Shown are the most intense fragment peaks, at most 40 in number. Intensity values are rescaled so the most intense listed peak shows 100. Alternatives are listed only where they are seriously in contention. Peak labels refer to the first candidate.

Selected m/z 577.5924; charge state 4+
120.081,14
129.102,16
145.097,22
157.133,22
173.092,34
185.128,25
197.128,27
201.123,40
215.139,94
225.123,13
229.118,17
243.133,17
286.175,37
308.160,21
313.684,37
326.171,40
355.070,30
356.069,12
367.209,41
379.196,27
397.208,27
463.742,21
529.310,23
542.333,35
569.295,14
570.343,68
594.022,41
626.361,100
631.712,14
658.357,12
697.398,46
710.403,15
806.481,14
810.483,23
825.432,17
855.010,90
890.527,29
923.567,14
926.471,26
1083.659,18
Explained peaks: y1-H2O (129.10), int(TA-CO) (145.10), int(AL-CO) (157.13), int(TA) (173.09), int(AL) (185.13), a2 (215.14), b2-H2O (225.12), b2 (243.13), int(ITA) (286.18), y5++ (313.68), b3-H2O (326.17), b4-H2O (397.21), y4 (529.31), y15+++ (570.34), y16+++ (594.02), y5 (626.36), y17+++ (631.71), int(PSTMKI) (658.36), y6 (697.40), y14++ (806.48), y7 (810.48), y15++ (855.01), y16++ (890.53), y8 (923.57)
Possible peptides:
- EITALAPSTMKIKIIAPPERK (confidence 99%)
PTMs: none; Elemental formula: C104H183N27O29S; Calculated monoisotopic mass: 2306.3396 Da; Precursor error: +0.4 ppm; Matched intensity: 70%; Measured neutral mass: 2306.340 Da; Residues whose order the peaks leave open: E1-I2, T3-A4, S8-K13, P18-K21

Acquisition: Derived from Homo sapiens. Protein cleavage by trypsin. Fragmentation | HCD.